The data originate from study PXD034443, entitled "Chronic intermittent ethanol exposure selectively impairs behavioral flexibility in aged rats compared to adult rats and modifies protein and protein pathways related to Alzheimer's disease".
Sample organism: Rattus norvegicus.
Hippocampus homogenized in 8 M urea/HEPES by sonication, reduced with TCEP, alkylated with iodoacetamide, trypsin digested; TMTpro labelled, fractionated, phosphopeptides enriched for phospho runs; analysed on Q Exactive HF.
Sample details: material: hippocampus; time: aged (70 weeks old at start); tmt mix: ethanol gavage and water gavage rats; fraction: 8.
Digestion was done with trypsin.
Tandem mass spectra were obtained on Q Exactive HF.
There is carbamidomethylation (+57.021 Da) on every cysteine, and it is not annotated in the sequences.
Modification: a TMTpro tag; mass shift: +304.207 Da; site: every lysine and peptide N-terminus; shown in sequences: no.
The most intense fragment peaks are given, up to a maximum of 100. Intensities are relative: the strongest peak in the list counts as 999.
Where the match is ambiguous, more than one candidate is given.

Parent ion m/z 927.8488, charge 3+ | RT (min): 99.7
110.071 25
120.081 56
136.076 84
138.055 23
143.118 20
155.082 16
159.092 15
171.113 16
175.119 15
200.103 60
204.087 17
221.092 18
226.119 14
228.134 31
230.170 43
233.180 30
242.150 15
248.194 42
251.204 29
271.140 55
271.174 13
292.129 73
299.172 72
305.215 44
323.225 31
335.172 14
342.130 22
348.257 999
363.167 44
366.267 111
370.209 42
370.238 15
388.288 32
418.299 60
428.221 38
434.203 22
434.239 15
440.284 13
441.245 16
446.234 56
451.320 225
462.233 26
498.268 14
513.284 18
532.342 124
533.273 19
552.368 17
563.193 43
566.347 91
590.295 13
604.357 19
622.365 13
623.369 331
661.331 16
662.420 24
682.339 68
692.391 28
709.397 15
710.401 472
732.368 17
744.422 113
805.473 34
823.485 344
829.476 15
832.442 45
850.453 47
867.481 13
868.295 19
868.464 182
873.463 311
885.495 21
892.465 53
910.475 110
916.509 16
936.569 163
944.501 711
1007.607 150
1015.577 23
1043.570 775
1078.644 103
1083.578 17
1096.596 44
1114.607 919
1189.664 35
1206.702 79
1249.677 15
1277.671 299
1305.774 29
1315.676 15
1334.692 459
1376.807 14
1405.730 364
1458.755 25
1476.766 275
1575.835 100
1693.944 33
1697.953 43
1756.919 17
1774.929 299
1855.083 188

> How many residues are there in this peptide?
Residue count: 22.

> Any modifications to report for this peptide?
No, nothing to report.

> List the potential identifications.
INPDEAVAYGAAVQAAILSGDK (0.99)

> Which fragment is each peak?
451.320 is y1, 566.347 is y2, 623.369 is y3, 710.401 is y4, 823.485 is y5, 936.569 is y6, 1007.607 is y7, 1078.644 is y8, 1206.702 is y9, 1305.774 is y10, 1376.807 is y11, 418.299 is b1, 532.342 is b2, 744.422 is b4, 873.463 is b5, 944.501 is b6, 1043.570 is b7, 1114.607 is b8, 1277.671 is b9, 1334.692 is b10, 1405.730 is b11, 1476.766 is b12, 1575.835 is b13, 1774.929 is b15, 692.391 is y4-H2O, 805.473 is y5-H2O, 1096.596 is b8-H2O, 1458.755 is b12-H2O, 1756.919 is b15-H2O, 916.509 is a6, 1015.577 is a7, 1249.677 is a9, 143.118 is internal AV-CO, 171.113 is internal AV, 200.103 is internal QA, 221.092 is internal YG, 228.134 is internal VQ, 242.150 is internal AVA, 271.140 is internal QAA, 292.129 is internal AYG, 299.172 is internal AVQ, 342.130 is internal PDE, 363.167 is internal AYGA, 370.209 is internal AAVQ, 136.076 is imm Y, 305.215 is intact tag

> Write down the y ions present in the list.
y1, y2, y3, y4, y5, y6, y7, y8, y9, y10 and y11.

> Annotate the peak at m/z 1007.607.
m/z 1007.607 is assigned as y7, that is, the last 7 residues (AILSGDK), charge 1+.